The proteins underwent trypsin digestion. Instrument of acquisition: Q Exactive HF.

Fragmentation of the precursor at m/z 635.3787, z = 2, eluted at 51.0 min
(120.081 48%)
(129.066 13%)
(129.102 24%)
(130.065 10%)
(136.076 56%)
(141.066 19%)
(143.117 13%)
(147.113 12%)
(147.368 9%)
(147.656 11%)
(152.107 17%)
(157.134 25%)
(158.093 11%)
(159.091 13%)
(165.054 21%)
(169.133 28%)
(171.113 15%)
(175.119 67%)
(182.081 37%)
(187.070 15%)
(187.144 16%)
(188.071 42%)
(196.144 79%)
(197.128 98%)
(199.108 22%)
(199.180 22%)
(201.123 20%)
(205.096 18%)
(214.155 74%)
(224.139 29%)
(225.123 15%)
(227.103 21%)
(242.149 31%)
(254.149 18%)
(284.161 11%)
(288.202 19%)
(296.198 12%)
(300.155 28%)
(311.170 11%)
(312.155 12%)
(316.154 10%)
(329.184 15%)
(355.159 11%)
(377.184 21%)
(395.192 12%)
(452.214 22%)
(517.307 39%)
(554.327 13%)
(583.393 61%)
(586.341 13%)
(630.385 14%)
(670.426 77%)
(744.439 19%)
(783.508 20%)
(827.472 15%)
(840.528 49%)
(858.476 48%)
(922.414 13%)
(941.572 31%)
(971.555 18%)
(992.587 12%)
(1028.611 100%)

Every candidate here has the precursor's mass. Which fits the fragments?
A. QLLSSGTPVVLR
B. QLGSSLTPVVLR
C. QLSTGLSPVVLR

The answer is QLSTGLSPVVLR, option C.

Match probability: 99%
What each peak is: 1028.611 -> y10, 670.426 -> y6, 214.155 -> a2, 175.119 -> y1, 583.393 -> y5, 840.528 -> y8, 242.149 -> b2, 941.572 -> y9, 224.139 -> b2-18, 783.508 -> y7, 288.202 -> y2, 329.184 -> b3, 225.123 -> b2-17, 296.198 -> int. PVV, 312.155 -> b3-17, 311.170 -> b3-18, 284.161 -> int. SPV, 158.093 -> y1-17
Looks chimeric with: ADLINNLGTIAR (2+, m/z 635.86): 187.070 -> b2, 300.155 -> b3, 517.307 -> y5, 744.439 -> y7, 858.476 -> y8